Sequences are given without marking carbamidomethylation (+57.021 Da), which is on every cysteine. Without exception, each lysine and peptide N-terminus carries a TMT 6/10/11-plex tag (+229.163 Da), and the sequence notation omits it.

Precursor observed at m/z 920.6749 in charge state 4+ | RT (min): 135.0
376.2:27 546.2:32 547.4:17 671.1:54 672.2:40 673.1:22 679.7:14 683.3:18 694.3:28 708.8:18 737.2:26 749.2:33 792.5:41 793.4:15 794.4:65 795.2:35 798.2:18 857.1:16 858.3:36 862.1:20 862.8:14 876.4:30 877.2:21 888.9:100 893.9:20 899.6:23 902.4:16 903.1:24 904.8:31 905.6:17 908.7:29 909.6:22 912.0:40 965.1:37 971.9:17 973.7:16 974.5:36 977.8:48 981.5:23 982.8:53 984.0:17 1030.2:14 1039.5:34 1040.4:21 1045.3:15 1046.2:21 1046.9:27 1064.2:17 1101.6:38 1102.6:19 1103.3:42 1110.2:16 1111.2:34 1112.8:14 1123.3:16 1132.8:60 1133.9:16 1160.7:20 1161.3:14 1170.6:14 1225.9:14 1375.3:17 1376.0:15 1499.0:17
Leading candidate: none found
Neutral mass: 3678.670 Da

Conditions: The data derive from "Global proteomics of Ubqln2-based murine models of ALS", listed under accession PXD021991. Species in the dataset: Homo sapiens and Mus musculus. Experimental condition: material: hippocampus; tmt channels: Ubqln2 knockout and wild type littermates mixed; method: TMT10-plex SPS-MS3, Orbitrap Fusion; fraction: 9. Proteins were subjected to digestion with trypsin. Note that fragmentation was by CID. Fragment m/z values are accurate only to about 0.5.